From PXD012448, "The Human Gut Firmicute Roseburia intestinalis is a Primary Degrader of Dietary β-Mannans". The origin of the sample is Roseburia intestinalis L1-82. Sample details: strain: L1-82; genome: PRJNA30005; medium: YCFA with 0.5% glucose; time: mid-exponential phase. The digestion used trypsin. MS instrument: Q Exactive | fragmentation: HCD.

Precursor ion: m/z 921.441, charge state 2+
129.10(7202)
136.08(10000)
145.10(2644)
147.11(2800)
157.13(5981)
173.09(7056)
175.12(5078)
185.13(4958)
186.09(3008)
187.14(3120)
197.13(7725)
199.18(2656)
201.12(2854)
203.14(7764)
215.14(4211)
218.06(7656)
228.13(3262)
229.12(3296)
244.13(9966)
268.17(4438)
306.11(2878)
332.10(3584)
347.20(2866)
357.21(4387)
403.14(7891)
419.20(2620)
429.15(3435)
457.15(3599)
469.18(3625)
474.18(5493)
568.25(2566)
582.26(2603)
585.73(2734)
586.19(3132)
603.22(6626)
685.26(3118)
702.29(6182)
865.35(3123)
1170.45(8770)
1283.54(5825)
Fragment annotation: y2 203.14, b2 218.06, b3 332.10, b4 403.14, b5 474.18, b6 603.22, b7 702.29, b8 865.35, b11 1170.45, b12 1283.54, y2-H2O 185.13, b5-NH3 457.15, b6-NH3 586.19, b7-NH3 685.26, internal-TA-CO 145.10, internal-TA 173.09, internal-NA 186.09, internal-IT-CO 187.14, internal-IT-H2O 197.13, internal-EV-CO 201.12, internal-IT 215.14, internal-EV 229.12, internal-TAA 244.13, internal-SM[+15.9949]A 306.11, internal-ITAA 357.21, internal-SM[+15.9949]AI 419.20, internal-YSM[+15.9949]A 469.18, immonium Y 136.08
Putative peptide: GC[+57.0215]NAAEVYSM[+15.9949]AIITAALA
Match confidence: 99%
Explained intensity: 76% | Source protein: Phosphate acetyltransferase (pta, C7GFE6) | Protein's organism: Roseburia intestinalis | Precursor neutral mass: 1840.867 Da | Order taken from the database: G1-C2, S9-A11, I13-A16, L17-A18